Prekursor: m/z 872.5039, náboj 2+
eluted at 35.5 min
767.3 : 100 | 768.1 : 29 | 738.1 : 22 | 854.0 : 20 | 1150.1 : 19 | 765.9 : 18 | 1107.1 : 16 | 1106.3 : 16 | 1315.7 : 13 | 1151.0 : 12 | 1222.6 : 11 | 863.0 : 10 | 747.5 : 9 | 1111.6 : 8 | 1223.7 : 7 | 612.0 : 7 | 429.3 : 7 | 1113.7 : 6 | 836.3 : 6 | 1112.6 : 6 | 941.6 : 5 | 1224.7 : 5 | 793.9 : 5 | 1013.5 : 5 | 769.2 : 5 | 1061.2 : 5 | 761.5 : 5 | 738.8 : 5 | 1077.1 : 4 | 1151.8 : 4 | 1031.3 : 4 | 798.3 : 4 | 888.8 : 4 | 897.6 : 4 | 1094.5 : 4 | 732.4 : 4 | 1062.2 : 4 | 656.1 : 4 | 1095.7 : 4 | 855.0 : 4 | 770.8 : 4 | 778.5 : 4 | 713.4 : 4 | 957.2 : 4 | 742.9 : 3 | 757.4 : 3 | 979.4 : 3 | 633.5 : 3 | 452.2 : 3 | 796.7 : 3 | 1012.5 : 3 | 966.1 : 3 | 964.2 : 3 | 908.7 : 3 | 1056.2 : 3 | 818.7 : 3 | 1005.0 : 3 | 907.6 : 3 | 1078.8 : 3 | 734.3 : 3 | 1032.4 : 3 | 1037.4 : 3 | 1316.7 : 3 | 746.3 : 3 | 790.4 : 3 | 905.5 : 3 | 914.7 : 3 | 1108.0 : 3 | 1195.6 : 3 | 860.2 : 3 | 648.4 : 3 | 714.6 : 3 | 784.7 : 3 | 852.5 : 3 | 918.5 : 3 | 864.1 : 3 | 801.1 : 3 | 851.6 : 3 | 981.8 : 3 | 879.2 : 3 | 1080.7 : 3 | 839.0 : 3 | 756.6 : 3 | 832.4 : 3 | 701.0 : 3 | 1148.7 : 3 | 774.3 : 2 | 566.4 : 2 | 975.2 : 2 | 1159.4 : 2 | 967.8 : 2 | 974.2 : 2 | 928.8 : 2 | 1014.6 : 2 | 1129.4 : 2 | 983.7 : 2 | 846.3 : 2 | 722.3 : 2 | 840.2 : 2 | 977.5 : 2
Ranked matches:
* YIQDIVAATLKVPANK (confidence 0.90)
Calculated monoisotopic mass: 1742.9931 Da
Precursor mass error: +0.1 ppm
Explained intensity: 7%
Precursor neutral mass: 1742.993 Da
Ions assigned: {"y4": 429.3, "b6": 732.4, "y10": 1012.5, "y11": 1111.6, "y11 iso1": 1112.6, "b12": 1315.7, "b12 iso1": 1316.7}

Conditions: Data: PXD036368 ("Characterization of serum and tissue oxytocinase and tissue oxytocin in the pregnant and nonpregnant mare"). Biological source: Equus caballus. Tissue homogenized in RIPA buffer, SDS-PAGE, gel bands excised, in-gel trypsin digestion; nanoLC on PepMap C18 with a 60 min gradient, Orbitrap Fusion positive mode, DDA with CID ion-trap MS/MS. The peptides result from digestion with trypsin. MS used: Orbitrap Fusion. Fragment masses are of low resolution, good to about 0.5 m/z.